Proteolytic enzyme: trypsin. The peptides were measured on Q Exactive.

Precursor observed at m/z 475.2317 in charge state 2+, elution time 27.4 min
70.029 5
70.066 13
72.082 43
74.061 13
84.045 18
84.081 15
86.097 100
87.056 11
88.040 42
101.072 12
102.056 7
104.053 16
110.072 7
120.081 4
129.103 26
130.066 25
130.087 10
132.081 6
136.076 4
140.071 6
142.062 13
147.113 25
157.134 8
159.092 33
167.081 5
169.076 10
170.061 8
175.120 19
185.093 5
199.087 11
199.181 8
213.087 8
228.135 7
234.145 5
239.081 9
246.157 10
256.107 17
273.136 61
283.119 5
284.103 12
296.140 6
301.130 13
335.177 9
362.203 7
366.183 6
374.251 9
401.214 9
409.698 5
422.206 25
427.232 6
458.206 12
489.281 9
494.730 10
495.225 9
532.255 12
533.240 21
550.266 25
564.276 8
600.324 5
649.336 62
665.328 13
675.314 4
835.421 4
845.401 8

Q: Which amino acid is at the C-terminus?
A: Lysine, K.

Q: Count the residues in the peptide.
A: Residue count: 8.

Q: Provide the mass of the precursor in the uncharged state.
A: That works out to 948.449 Da: (m/z − 1.00728) × 2.

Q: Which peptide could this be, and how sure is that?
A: NWVQSGMK
How sure: 99%

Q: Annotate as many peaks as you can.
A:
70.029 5 unassigned
70.066 13 unassigned
72.082 43 imm V
74.061 13 unassigned
84.045 18 imm Q-NH3
84.081 15 imm K-NH3
86.097 100 unassigned
87.056 11 a1
88.040 42 unassigned
101.072 12 imm Q
102.056 7 unassigned
104.053 16 imm M
110.072 7 unassigned
120.081 4 unassigned
129.103 26 y1-H2O
130.066 25 unassigned
130.087 10 y1-NH3
132.081 6 unassigned
136.076 4 unassigned
140.071 6 unassigned
142.062 13 unassigned
147.113 25 y1
157.134 8 unassigned
159.092 33 imm W
167.081 5 unassigned
169.076 10 unassigned
170.061 8 unassigned
175.120 19 unassigned
185.093 5 unassigned
199.087 11 unassigned
199.181 8 unassigned
213.087 8 unassigned
228.135 7 int. VQ
234.145 5 unassigned
239.081 9 unassigned
246.157 10 unassigned
256.107 17 unassigned
273.136 61 a2
283.119 5 b2-H2O
284.103 12 b2-NH3
296.140 6 unassigned
301.130 13 b2
335.177 9 y3
362.203 7 unassigned
366.183 6 unassigned
374.251 9 unassigned
401.214 9 unassigned
409.698 5 y7-NH3++
422.206 25 y4
427.232 6 unassigned
458.206 12 unassigned
489.281 9 unassigned
494.730 10 unassigned
495.225 9 unassigned
532.255 12 y5-H2O
533.240 21 y5-NH3
550.266 25 y5
564.276 8 unassigned
600.324 5 unassigned
649.336 62 y6
665.328 13 unassigned
675.314 4 unassigned
835.421 4 y7
845.401 8 unassigned

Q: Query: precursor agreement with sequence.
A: We calculate m/z 475.2316, so the error is +0.1 ppm.

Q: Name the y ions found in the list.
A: y1, y3, y4, y5, y6 and y7.

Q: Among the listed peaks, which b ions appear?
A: b2.

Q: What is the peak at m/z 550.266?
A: What appears at m/z 550.266 is y5, namely the last 5 residues (QSGMK), charge 1+.